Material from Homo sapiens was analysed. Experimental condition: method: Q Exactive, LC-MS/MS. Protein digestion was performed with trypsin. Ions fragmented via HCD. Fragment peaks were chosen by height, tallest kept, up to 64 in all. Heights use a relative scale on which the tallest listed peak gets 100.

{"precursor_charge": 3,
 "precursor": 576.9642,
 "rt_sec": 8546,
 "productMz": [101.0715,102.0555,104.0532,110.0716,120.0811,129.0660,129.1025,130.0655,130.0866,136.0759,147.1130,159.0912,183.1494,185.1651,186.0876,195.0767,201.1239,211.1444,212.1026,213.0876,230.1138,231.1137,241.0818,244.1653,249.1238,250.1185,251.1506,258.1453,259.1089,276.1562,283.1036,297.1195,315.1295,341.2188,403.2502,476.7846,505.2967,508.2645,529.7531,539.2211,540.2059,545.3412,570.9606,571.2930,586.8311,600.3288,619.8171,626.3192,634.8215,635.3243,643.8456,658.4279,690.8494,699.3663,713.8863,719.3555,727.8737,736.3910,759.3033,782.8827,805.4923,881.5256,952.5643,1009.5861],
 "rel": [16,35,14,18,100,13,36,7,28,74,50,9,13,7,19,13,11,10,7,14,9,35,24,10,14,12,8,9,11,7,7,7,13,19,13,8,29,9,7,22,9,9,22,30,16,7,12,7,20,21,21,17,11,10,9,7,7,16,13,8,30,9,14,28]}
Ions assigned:
ion	m/z
y1 +K	147.1130
y2 +E	276.1562
y4 +RI	545.3412
y5 +L	658.4279
y6 +F	805.4923
y6++	403.2502
y7 +F	952.5643
y7++	476.7846
y8 +G	1009.5861
y8++	505.2967
y9++ +Y	586.8311
y10++ +N	643.8456
y12++ +GQ	736.3910
b3 +QEG	315.1295
y1-H2O	129.1025
y1-NH3	130.0866
y2-H2O	258.1453
y11-NH3++	699.3663
y12-NH3++	727.8737
b2-NH3	241.0818
b3-H2O	297.1195
b5-H2O	539.2211
b5-NH3	540.2059
b7-H2O	759.3033
b13-H2O++	782.8827
a1	101.0715
a2	230.1138
p-H2O+++	570.9606
p-NH3+++	571.2930
int. GQ	186.0876
immonium E	102.0555
immonium F	120.0811
immonium Y	136.0759
Possible sequences:
#1 QEGQNYGFFLRIEK, probability 0.99
Molecular formula: C79H117N21O23 | Theoretical neutral mass: 1727.8631 Da | Precursor mass error: +4.4 ppm | Intensity explained: 67% | Backbone bonds with an ion: 11 of 13 | Protein's organism: Homo sapiens